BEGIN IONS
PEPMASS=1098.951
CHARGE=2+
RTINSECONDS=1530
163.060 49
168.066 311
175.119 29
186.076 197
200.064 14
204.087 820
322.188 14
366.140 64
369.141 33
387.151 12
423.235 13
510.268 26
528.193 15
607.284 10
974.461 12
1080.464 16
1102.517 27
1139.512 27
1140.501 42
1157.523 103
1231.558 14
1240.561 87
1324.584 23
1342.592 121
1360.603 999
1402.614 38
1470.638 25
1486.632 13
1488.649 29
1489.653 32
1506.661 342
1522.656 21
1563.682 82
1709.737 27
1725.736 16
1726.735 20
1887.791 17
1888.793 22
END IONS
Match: EEQFN(HexNAc2Hex3Fuc1)STFR picked at isotope +1
Reliability: good
Not ruled out: nothing close
Elemental formula: C90H138N16O47
Calculated monoisotopic mass: 2194.8900 Da
Explained intensity: 84%
Bonds covered: 5 of 8
Protein: Immunoglobulin heavy constant gamma 2 (IGHG2, P01859)
Protein's organism: Homo sapiens
Peak annotations:
* 175.12 = y1
* 322.19 = y2
* 423.24 = y3
* 510.27 = y4
* 387.15 = b3
* 607.28 = y5-NH3
* 369.14 = b3-H2O
* 168.07 = HexNAc-2H2O
* 186.08 = HexNAc-H2O
* 204.09 = HexNAc
* 366.14 = HexHexNAc
* 528.19 = Hex2HexNAc
* 1157.52 = Y0
* 1360.60 = Y1
* 1506.66 = Y1+Fuc
* 1563.68 = Y2
* 1709.74 = Y2+Fuc
* 1725.74 = Y3
* 1887.79 = Y4
* 1726.74 = Y3 iso1
* 1888.79 = Y4 iso1

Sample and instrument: The sample material stems from Homo sapiens. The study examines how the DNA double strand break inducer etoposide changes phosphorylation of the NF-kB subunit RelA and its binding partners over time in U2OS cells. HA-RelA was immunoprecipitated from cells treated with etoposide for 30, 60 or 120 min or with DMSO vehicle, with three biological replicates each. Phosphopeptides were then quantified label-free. Recorded for this sample: strain: U2OS; material: cells; genotype: stable HA-RelA expression; treatment: etoposide; dose: 50 µM; time: 30 min; medium: DMEM with 10% FBS; extract: anti-HA RelA immunoprecipitation, TiO2 phosphopeptide enrichment. Protein cleavage by trypsin. Spectra were acquired by HCD fragmentation; the instrument was Q Exactive HF.